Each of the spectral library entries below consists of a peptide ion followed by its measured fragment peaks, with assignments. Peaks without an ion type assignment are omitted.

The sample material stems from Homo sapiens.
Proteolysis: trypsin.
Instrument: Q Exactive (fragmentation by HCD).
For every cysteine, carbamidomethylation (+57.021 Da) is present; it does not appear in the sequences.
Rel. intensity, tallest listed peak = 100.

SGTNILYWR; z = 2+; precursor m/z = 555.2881
- 136.0756	8 (immonium Y)
- 145.0602	8 (b2)
- 159.0771	6 (int. GT)
- 159.0914	12 (immonium W)
- 175.1188	27 (y1)
- 198.0872	7 (int. TN-H2O)
- 199.1802	21 (int. IL-CO)
- 200.1389	13 (int. NI-CO)
- 216.0979	11 (int. TN)
- 227.1750	7 (int. IL)
- 228.0973	6 (b3-H2O)
- 228.1341	7 (int. NI)
- 246.1087	7 (b3)
- 342.1414	12 (b4-H2O)
- 343.1244	10 (b4-NH3)
- 344.1689	16 (y2-NH3)
- 360.1515	7 (b4)
- 361.1975	22 (y2)
- 473.2306	8 (b5)
- 507.2365	8 (y3-NH3)
- 524.2611	64 (y3)
- 637.3441	100 (y4)
- 750.4298	29 (y5)
- 864.4727	30 (y6)
Reliability: very strong, 99%

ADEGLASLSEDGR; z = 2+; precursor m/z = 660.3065
- 159.0759	11 (a2)
- 169.0606	3 (b2-H2O)
- 171.1125	4 (int. GL)
- 173.1279	2 (int. SL-CO)
- 175.1182	4 (y1)
- 185.1277	3 (int. LA)
- 187.0711	42 (b2)
- 201.1226	3 (int. SL)
- 217.0809	3 (int. SE)
- 232.1401	36 (y2)
- 242.1496	3 (int. GLA)
- 245.0768	6 (int. DE)
- 254.1494	6 (int. LAS-H2O)
- 272.1608	3 (int. LAS)
- 282.1454	9 (int. EGL-H2O)
- 284.0869	3 (int. DEG-H2O)
- 300.1550	7 (int. EGL)
- 302.0981	17 (int. DEG)
- 316.1136	3 (b3)
- 347.1665	9 (y3)
- 355.1249	8 (b4-H2O)
- 373.1356	13 (b4)
- 415.1813	6 (int. DEGL)
- 458.2240	13 (a5)
- 468.2048	3 (b5-H2O)
- 476.2096	6 (y4)
- 486.2187	6 (b5)
- 546.2162	3 (y5-NH3)
- 563.2411	32 (y5)
- 676.3242	21 (y6)
- 745.3427	3 (y7-H2O)
- 763.3555	68 (y7)
- 816.3823	6 (y8-H2O)
- 834.3934	100 (y8)
- 1004.4987	29 (y10)
- 1133.5403	6 (y11)
Reliability: very strong, 99%